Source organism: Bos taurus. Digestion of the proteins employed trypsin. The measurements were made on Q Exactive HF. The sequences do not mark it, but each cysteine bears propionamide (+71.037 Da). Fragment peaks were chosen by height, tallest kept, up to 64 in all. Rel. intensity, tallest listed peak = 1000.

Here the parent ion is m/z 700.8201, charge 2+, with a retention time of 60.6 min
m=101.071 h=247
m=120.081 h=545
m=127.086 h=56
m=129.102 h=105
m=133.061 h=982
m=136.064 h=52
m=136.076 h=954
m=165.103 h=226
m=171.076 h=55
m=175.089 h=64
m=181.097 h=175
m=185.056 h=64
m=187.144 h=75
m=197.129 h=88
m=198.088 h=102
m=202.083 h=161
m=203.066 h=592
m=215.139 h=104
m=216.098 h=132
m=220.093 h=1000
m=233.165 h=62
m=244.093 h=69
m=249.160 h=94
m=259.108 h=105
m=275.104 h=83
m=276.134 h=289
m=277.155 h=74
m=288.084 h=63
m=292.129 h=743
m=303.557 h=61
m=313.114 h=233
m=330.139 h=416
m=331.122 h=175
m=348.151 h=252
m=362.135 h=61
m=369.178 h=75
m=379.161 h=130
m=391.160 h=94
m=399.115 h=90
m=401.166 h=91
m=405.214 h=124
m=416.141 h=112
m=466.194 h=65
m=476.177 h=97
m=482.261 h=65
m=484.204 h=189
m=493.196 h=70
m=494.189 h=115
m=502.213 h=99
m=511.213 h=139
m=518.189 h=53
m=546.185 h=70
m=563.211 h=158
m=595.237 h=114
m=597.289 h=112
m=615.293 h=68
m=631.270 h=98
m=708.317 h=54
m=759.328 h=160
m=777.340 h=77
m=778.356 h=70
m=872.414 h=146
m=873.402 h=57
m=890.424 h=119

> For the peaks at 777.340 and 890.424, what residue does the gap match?
A residue mass of 113.084, that of leucine or isoleucine (L/I), matches the observed gap of 113.084.

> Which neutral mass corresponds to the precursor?
It is 1399.626 Da, since (m/z − 1.00728) × 2 gives that value.

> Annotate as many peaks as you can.
y1 +N: 133.06
y2 +S: 220.09
y3 +Q: 348.15
y4 +Y: 511.21
b2 +FQ: 276.13
b3 +D: 391.16
b5 +GD: 563.21
b7 +LT: 777.34
b8 +L: 890.42
y2-H2O: 202.08
y2-NH3: 203.07
y3-H2O: 330.14
y3-NH3: 331.12
y4-NH3: 494.19
y6-NH3: 708.32
b2-NH3: 259.11
b5-NH3: 546.19
b7-H2O: 759.33
b8-H2O: 872.41
b8-NH3: 873.40
int(LT-CO): 187.14
int(LT-H2O): 197.13
int(QS-H2O): 198.09
int(LT): 215.14
int(QS): 216.10
int(QD): 244.09
int(LY-CO): 249.16
int(LY): 277.16
int(DGD): 288.08
int(YQ): 292.13
int(YQS): 379.16
int(DGDL): 401.17
int(LYQ): 405.21
int(QDGD): 416.14
imm. Q: 101.07
imm. F: 120.08
imm. Y: 136.08

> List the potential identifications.
FQDGDLTLYQSN, 0.99

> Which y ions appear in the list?
y1, y2, y3 and y4.